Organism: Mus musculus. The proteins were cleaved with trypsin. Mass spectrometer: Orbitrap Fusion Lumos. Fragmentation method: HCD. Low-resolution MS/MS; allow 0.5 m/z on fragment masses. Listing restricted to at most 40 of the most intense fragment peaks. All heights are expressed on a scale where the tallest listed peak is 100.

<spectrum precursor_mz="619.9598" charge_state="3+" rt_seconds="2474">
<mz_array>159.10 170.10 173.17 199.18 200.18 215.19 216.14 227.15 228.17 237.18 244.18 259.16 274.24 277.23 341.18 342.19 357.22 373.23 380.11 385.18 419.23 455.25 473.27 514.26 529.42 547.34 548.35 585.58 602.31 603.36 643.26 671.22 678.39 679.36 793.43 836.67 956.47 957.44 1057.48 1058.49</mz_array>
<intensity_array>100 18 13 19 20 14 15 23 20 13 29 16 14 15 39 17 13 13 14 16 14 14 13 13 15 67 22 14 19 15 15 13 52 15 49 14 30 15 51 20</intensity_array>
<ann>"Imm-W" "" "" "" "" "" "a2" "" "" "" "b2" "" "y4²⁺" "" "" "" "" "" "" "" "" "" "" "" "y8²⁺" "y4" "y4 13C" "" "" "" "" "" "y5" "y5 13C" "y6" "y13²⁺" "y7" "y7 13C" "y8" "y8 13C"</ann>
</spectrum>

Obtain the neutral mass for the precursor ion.
Applying (m/z − 1.00728) × 3 yields 1856.858 Da.

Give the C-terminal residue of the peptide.
It is lysine (K).

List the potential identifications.
WGWEEITYDMPFRK (99%)

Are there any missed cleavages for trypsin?
Yes, 1; the enzyme did not cut after R13.

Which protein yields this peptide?
Galectin-8 (Lgals8, Q9JL15), residues 85 to 98.